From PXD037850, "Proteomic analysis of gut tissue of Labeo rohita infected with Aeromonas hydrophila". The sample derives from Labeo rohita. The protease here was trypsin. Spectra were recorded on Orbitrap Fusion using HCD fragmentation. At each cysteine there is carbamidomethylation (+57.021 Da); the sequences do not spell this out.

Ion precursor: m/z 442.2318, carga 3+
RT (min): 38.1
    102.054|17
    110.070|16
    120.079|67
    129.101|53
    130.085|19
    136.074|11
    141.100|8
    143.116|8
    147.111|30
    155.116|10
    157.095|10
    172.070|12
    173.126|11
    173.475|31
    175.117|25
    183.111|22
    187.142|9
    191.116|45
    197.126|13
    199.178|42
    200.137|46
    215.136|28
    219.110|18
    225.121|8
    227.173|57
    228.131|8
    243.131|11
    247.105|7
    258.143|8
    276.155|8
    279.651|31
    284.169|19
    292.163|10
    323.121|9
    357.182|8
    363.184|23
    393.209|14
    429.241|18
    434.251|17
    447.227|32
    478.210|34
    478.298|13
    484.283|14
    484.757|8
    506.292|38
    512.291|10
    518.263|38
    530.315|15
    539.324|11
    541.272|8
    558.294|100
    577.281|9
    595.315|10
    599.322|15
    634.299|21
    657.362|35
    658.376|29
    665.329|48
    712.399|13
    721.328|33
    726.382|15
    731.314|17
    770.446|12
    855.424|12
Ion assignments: y1 +K 147.111, y2 +H 284.169, y4 +SL 484.283, y6 +NQ 726.382, y7 +E 855.424, y8(2+) +L 484.757, b2 +NL 228.131, y1-H2O 129.101, y1-NH3 130.085, y5-NH3 595.315, a2 200.137, immonium E 102.054, immonium H 110.070
Best hit: NLELENQSLHK
Certainty: very likely, 90%
Alternative assignments: none
Mods: none | Formula: C56H93N17O20 | Theoretical neutral mass: 1323.6783 Da | Precursor error: -3.5 ppm | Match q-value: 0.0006 | Order taken from the database: N1-L2, N6-Q7, S8-L9
Looks chimeric with: KYTLPSGVDSEK (3+, m/z 441.90): y2 276.155, b2 292.163, y3 363.184, b3 393.209, y4 478.210, b4 506.292, y5 577.281, y6 634.299, y7 721.328